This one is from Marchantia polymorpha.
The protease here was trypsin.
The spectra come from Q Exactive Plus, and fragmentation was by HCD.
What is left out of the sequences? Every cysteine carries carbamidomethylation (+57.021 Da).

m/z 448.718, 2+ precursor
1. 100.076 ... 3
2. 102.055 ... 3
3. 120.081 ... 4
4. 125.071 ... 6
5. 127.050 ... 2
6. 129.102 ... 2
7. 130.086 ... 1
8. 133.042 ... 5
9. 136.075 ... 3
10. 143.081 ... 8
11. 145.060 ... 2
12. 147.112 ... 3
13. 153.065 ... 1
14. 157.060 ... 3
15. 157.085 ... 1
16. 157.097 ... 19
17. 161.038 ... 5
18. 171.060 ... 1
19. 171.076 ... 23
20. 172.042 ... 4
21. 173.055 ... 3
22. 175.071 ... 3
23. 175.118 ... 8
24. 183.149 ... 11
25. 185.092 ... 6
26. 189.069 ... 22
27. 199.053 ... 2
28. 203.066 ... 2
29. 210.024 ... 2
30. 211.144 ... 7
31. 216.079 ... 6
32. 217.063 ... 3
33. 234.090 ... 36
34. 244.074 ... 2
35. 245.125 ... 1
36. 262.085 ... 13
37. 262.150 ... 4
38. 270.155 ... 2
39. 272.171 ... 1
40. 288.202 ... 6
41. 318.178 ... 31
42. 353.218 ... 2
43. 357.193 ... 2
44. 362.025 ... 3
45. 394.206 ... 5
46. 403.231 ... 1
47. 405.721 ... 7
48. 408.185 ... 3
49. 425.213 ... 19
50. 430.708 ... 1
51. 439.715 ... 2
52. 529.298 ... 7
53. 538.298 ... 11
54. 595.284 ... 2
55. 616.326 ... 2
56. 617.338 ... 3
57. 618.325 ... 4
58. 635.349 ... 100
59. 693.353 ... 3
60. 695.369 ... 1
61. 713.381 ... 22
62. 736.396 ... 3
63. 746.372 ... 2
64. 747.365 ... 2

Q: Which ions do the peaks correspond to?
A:
  133.042 a1
  136.075 imm Y
  175.118 y1
  183.149 internal PI-28
  211.144 internal PI
  234.090 a2
  244.074 b2-18
  245.125 y2-17
  262.085 b2
  262.150 y2
  318.178 y5^2+
  408.185 y3-17
  425.213 y3
  439.715 precursor-18^2+
  538.298 y4
  617.338 y5-18
  618.325 y5-17
  635.349 y5
  736.396 y6

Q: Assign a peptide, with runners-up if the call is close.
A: CTPIYSR
Posterior probability: 99%

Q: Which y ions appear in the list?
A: y1, y2, y3, y4, y5 and y6.

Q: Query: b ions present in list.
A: b2.

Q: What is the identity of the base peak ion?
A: The signal at m/z 635.349 is annotated y5: the last 5 residues (PIYSR), charge 1+.